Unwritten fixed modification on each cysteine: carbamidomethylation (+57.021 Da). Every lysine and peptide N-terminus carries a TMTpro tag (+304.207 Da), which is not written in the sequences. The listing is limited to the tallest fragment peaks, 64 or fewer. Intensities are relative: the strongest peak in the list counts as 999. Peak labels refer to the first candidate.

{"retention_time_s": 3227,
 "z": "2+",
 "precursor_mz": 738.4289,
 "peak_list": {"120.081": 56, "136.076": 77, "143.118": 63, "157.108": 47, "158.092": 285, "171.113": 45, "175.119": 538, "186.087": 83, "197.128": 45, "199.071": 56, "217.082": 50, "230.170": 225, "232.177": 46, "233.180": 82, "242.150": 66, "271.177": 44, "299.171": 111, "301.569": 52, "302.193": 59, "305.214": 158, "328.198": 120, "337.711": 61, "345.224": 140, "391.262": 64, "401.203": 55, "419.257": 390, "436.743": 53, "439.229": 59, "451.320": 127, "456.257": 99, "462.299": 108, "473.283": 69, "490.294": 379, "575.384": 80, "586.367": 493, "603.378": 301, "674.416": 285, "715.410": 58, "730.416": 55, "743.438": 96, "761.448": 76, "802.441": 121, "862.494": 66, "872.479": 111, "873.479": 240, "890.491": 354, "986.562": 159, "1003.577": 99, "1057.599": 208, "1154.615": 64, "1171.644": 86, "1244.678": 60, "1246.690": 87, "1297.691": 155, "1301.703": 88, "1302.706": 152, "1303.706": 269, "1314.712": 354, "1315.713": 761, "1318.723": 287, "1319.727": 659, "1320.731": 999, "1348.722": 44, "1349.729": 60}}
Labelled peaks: 175.12 y1 +R, 345.22 y3 +GL, 473.28 y4 +Q, 586.37 y5 +I, 715.41 y6 +E, 802.44 y7 +S, 873.48 y8 +A, 986.56 y9 +L, 1057.60 y10 +A, 419.26 b1 +N, 490.29 b2 +A, 603.38 b3 +L, 674.42 b4 +A, 761.45 b5 +S, 890.49 b6 +E, 1003.58 b7 +I, 157.11 y1-H2O, 158.09 y1-NH3, 271.18 y2-NH3, 328.20 y3-NH3, 456.26 y4-NH3, 743.44 b5-H2O, 872.48 b6-H2O, 391.26 a1, 462.30 a2, 575.38 a3, 862.49 a6, 143.12 internal-GL-CO, 171.11 internal-GL, 186.09 internal-QG, 199.07 internal-SE-H2O, 217.08 internal-SE, 242.15 internal-IQ, 299.17 internal-IQG, 401.20 internal-LASE, 305.21 intact tag
Suggested sequence: NALASEIQGLR - 99%
Molecular formula: C57[13C]7H111N17[15N]2O20
Theoretical neutral mass: 1474.8428 Da
Intensity explained: 53%
Backbone bonds with an ion: 9 of 10
Species: Rattus norvegicus
Measured neutral mass: 1474.843 Da
Stretches of unproven order: G9-L10

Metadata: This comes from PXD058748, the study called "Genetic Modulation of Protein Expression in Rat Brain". The sample derives from Rattus norvegicus. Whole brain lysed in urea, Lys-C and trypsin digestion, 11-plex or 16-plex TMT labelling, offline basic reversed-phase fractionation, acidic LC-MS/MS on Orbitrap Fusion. Recorded for this sample: material: whole brain. Proteins were proteolysed with trypsin. Fragment spectra were generated by HCD and measured on Orbitrap Fusion.